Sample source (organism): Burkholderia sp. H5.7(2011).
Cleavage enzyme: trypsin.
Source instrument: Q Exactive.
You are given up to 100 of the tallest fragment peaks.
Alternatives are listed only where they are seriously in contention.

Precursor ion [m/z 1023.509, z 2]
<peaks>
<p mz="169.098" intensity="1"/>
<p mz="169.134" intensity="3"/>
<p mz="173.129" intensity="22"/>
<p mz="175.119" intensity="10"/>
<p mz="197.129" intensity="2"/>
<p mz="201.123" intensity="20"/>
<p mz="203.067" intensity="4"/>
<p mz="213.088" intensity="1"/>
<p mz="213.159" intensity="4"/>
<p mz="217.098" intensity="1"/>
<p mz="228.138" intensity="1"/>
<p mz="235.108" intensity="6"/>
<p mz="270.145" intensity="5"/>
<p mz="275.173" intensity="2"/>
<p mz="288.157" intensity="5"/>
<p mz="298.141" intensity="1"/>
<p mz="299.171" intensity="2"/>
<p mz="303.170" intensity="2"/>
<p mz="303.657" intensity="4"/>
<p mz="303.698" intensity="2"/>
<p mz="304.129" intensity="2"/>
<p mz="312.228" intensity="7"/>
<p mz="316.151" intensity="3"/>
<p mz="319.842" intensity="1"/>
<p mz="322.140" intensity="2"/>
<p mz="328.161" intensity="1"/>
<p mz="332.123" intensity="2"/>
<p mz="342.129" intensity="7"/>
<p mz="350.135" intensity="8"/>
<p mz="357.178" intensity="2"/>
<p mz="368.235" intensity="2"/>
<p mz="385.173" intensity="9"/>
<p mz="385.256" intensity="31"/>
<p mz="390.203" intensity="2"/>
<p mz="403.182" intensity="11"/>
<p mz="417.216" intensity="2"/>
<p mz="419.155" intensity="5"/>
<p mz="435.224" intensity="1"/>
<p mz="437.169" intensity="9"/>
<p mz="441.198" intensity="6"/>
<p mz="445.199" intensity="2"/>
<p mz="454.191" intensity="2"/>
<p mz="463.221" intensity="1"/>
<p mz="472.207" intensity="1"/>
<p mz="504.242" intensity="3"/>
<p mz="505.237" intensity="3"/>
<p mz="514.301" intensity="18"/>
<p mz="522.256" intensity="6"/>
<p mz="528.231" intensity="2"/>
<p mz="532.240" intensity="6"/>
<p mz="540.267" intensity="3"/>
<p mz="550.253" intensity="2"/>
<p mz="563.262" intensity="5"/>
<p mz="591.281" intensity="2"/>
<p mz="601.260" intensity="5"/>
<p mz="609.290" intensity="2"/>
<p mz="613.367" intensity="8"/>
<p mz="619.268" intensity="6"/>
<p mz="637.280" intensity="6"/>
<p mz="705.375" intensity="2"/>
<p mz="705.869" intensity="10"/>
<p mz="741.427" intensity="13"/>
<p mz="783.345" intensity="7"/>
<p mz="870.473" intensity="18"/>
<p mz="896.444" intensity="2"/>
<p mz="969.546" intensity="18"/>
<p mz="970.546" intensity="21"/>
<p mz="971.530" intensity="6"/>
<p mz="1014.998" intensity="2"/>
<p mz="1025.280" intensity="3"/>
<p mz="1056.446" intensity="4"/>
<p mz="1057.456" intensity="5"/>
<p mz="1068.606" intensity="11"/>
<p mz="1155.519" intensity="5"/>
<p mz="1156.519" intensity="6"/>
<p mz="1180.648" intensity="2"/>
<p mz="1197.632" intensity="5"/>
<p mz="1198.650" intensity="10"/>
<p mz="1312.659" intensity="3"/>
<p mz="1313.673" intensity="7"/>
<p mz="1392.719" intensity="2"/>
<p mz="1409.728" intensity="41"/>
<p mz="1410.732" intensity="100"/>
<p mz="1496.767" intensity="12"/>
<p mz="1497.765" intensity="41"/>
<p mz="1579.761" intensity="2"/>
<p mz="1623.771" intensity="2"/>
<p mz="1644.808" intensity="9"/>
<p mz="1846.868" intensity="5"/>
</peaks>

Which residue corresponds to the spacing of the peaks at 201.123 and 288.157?
It works out to 87.034, which fits serine (S) (residue mass 87.032).

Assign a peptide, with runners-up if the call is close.
SLSDFSPDEVVEQVEPLR
Est. probability: 99%

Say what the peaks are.
175.119 y1
385.256 y3
514.301 y4
613.367 y5
741.427 y6
870.473 y7
969.546 y8
1068.606 y9
1197.632 y10
1312.659 y11
1409.728 y12
705.375 y12 2+
1496.767 y13
201.123 b2
288.157 b3
403.182 b4
550.253 b5
637.280 b6
368.235 y3-NH3
1392.719 y12-NH3
270.145 b3-H2O
385.173 b4-H2O
532.240 b5-H2O
619.268 b6-H2O
173.129 a2
522.256 a5
609.290 a6
1014.998 p-NH3 2+
203.067 int. SD
213.088 int. PD
217.098 int. FS-H2O
235.108 int. FS
298.141 int. LSD-H2O
316.151 int. LSD
332.123 int. SDF-H2O
342.129 int. PDE
350.135 int. SDF
357.178 int. VEQ
437.169 int. SDFS
441.198 int. PDEV
463.221 int. LSDF
540.267 int. PDEVV
970.546 y8 M+1

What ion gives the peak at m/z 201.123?
The peak at m/z 201.123 is the ion b2, which here means the first 2 residues (SL), charge 1+.